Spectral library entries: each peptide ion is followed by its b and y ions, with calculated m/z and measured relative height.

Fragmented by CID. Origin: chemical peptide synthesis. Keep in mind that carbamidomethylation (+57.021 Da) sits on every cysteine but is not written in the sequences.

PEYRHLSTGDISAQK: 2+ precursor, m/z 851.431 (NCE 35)
738.384=100 = y13^2+
1156.596=78 = y11
819.421=72 = y8
546.267=53 = b4
778.379=52 = b14^2+
796.410=31 = b6
1269.622=19 = b11
906.453=17 = y9
1427.691=16 = b13
578.773=15 = b10^2+
714.349=13 = b13^2+
678.831=12 = b12^2+
433.241=11 = y4
718.373=10 = y7
883.442=10 = b7
802.905=9 = y14^2+
683.326=8 = b5
635.315=6 = b11^2+
661.352=6 = y6
346.208=5 = y3
1019.537=5 = y10
1041.511=5 = b9
1356.654=5 = b12
656.852=4 = y12^2+
275.171=3 = y2
390.166=3 = b3
453.730=3 = y9^2+
984.490=3 = b8
1555.750=3 = b14
410.214=2 = y8^2+
492.749=2 = b8^2+
521.259=1 = b9^2+
1312.697=1 = y12

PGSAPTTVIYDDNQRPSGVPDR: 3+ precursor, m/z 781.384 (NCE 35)
1015.500=100 = y18^2+
759.850=28 = y13^2+
816.392=20 = y14^2+
1123.046=14 = y21^2+
1094.535=13 = y20^2+
620.805=12 = y11^2+
1051.019=12 = y19^2+
563.292=11 = y10^2+
1084.516=10 = b21^2+
966.974=9 = y17^2+
916.450=7 = y16^2+
865.926=5 = y15^2+
313.151=4 = b4
678.319=4 = y12^2+
883.474=4 = y8
711.367=3 = b8
727.373=3 = y7
978.477=3 = b19^2+
242.114=2 = b3
808.389=2 = b15^2+
824.451=2 = b9
1102.542=2 = b11
1125.576=2 = y10
1217.568=2 = b12
612.299=1 = b7
630.321=1 = y6
856.916=1 = b16^2+

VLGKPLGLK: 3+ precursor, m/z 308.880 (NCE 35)
356.739=100 = y7^2+
413.281=36 = y8^2+
213.160=14 = b2
527.355=7 = y5